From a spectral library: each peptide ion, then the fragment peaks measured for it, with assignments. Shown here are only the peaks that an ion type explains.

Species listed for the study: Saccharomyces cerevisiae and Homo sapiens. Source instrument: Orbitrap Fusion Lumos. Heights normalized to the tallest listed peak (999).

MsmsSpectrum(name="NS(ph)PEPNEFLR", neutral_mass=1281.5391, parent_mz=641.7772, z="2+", productMz=[120.081, 175.119, 184.072, 199.108, 227.103, 282.048, 341.146, 388.210, 410.167, 435.272, 501.258, 501.757, 535.768, 592.789, 758.388, 775.410, 886.440, 904.452, 1001.504], h=[113, 126, 148, 128, 145, 149, 102, 186, 180, 73, 117, 125, 125, 545, 76, 999, 117, 235, 368], ann=["immonium F", "y1", "b2-H3PO4", "internal-PE-CO", "internal-PE", "b2", "internal-EPN", "y6++", "b4-H3PO4", "y3", "y8++", "y8++ M+1", "y9-H3PO4++", "parent-H3PO4++", "y6-NH3", "y6", "y7-H2O", "y7", "y8"])
Reliability: 99%

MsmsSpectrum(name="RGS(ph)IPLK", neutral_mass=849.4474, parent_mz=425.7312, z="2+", productMz=[112.087, 129.102, 130.086, 147.112, 183.148, 211.143, 260.197, 283.150, 357.249, 376.742, 396.234, 493.288, 494.210, 606.371, 676.353, 704.348], h=[28, 356, 312, 467, 47, 45, 55, 131, 185, 720, 999, 35, 73, 330, 82, 101], ann=["immonium R-NH3", "y1-H2O", "y1-NH3", "y1", "internal-IP-CO", "internal-IP", "y2", "b3-H3PO4", "y3", "parent-H3PO4++", "b4-H3PO4", "b5-H3PO4", "b4", "b6-H3PO4", "a6", "b6"])
Reliability: 99%

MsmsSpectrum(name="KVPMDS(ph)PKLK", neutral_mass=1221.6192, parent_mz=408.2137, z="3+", productMz=[129.102, 130.086, 147.112, 200.175, 201.105, 210.160, 211.144, 226.154, 228.170, 229.100, 242.186, 243.175, 260.196, 277.687, 332.493, 339.238, 344.127, 375.554, 375.889, 388.292, 400.720, 449.246, 485.344, 498.234, 498.775, 554.365, 652.345, 669.392, 736.273, 767.367, 800.432, 897.480, 898.408], h=[999, 81, 105, 26, 182, 61, 48, 62, 52, 89, 24, 63, 95, 33, 44, 24, 55, 26, 30, 28, 29, 435, 180, 190, 28, 65, 27, 307, 43, 89, 242, 21, 113], ann=["y1-H2O", "y1-NH3", "y1", "a2", "internal-PM-CO", "b2-H2O", "b2-NH3", "internal-PK", "b2", "internal-PM", "y2-H2O", "y4++", "y2", "y5-H3PO4++", "y8+++", "internal-PKL", "internal-PMD", "parent-H3PO4+++", "parent-H3PO4+++ M+1", "y3", "y7-H3PO4++", "y8-H3PO4++", "y4", "y8++", "y9-H3PO4++", "y5-H3PO4", "y5", "y6-H3PO4", "internal-PMDS(ph)PK", "y6", "y7-H3PO4", "y8-H3PO4", "y7"])
Reliability: 99%